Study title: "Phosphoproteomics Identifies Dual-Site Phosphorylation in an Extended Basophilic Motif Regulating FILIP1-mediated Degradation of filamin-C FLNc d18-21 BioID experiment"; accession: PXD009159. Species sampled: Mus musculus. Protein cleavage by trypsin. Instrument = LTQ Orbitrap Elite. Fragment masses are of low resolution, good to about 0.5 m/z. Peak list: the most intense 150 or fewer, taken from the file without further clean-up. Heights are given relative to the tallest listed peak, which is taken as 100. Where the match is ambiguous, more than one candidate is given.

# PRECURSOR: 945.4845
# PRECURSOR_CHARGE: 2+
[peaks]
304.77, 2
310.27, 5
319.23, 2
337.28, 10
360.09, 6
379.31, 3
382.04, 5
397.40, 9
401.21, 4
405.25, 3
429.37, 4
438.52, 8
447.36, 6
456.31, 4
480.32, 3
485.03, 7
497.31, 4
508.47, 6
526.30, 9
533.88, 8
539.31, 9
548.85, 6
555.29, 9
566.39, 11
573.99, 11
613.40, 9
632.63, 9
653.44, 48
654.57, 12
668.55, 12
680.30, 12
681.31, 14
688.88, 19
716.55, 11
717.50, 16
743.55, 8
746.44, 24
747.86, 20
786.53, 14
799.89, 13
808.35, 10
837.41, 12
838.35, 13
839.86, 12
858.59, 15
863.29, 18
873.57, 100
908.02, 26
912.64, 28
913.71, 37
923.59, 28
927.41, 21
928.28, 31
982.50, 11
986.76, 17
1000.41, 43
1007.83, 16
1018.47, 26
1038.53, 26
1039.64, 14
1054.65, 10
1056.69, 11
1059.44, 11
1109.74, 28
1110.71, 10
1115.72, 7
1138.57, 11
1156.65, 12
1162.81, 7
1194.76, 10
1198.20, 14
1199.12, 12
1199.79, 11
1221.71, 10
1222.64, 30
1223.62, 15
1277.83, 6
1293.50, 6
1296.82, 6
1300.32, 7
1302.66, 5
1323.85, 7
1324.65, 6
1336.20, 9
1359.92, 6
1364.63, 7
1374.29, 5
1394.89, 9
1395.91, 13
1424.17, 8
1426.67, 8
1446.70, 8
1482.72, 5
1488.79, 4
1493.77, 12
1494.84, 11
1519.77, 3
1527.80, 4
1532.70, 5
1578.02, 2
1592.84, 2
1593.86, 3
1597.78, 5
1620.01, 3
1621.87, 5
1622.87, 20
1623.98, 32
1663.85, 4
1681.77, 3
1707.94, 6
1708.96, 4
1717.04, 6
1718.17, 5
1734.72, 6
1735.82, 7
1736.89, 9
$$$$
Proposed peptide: R(+10)TEEGYYEAITAVELK(+8)
How sure: confident, 99%
Chemical formula: C71[13C]12H130N14[15N]6O29
Monoisotopic mass: 1888.9537 Da
Explained intensity: 18%
Source protein: Titin (Ttn, A2ASS6)
Organism: Mus musculus
Order not fixed by the main ion series: R1-E4, G5-Y6, Y7-E8, A9-I10, T11-K16
Fragment matches:
ion	m/z
b11-H2O 2+	653.44
b10	1222.64
b8	1038.53
b6	746.44
y14 or b14	1622.87
b10 M+1	1223.62
b8 M+1	1039.64
b13 or y13	1493.77
y6	668.55
b5-NH3	566.39
a5 or b9 2+	555.29
y3 or b3	397.40
b4	526.30
a15	1707.94